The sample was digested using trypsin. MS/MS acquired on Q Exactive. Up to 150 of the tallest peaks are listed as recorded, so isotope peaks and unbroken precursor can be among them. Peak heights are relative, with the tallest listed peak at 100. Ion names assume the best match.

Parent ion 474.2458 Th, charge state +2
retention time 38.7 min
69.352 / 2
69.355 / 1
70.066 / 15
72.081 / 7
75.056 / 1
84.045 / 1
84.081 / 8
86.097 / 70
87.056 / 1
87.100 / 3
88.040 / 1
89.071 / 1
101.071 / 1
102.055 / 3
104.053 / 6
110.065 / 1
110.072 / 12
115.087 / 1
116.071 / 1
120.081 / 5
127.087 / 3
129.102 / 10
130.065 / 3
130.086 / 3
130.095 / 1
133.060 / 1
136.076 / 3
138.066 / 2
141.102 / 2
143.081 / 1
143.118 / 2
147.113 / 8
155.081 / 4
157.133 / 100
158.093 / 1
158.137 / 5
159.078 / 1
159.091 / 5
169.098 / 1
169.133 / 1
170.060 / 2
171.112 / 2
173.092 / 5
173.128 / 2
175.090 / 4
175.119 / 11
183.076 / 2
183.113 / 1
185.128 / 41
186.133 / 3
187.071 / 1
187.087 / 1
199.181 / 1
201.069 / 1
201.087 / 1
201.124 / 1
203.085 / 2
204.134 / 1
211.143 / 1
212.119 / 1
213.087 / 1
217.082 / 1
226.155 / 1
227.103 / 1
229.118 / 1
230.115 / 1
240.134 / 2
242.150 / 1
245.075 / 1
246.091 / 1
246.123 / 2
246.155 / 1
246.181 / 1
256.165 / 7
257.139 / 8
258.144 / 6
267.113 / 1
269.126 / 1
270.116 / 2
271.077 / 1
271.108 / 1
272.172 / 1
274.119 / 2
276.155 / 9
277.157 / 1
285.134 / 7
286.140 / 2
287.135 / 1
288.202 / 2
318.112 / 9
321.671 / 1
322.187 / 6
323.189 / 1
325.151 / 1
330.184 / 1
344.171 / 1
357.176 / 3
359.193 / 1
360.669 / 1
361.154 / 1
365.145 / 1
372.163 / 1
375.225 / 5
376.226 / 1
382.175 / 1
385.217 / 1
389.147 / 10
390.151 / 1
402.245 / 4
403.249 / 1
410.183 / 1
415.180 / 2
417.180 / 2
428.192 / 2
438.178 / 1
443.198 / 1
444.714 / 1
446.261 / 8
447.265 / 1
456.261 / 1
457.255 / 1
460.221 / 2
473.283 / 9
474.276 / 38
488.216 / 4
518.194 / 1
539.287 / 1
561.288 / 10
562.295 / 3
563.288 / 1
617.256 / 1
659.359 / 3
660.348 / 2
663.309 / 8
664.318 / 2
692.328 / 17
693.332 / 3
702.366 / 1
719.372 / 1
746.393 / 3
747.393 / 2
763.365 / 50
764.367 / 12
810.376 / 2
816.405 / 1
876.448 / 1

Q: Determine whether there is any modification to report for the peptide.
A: No modification to report.

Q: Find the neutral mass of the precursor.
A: Taking the proton mass 1.00728 off the m/z and then multiplying by 2 gives 946.477 Da.

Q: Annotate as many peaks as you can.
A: 157.133 a2, 86.097 immonium L/I, 763.365 y7, 185.128 b2, 692.328 y6, 764.367 y7 isotope, 389.147 int(AMDA), 129.102 y1-H2O, 561.288 y5, 318.112 int(AMD), 276.155 y2, 147.113 y1, 84.081 immonium K-NH3, 446.261 y4, 256.165 b3, 72.081 immonium V, 258.144 y2-H2O, 104.053 immonium M, 375.225 y3, 158.137 a2 isotope, 175.090 int(AM-CO), 102.055 immonium E, 130.086 y1-NH3, 562.295 y5 isotope, 693.332 y6 isotope, 87.100 immonium L/I isotope, 186.133 b2 isotope, 286.140 int(DAV), 417.180 int(MDAV), 203.085 int(AM), 171.112 int(AV), 143.118 int(AV-CO), 415.180 int(DAVE), 88.040 immonium D, 84.045 immonium E-H2O, 201.124 int(VE-CO), 187.071 int(DA), 390.151 int(AMDA) isotope, 876.448 y8, 229.118 int(VE), 159.078 int(DA-CO), 376.226 y3 isotope, 277.157 y2 isotope, 447.265 y4 isotope

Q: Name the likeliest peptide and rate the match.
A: ALAMDAVEK 99%

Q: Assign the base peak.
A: Ion a2 is the peak at m/z 157.133: the first 2 residues (AL), charge 1+, minus CO.

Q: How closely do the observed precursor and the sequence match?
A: The m/z calculates to 474.2470, so the error is -2.4 ppm.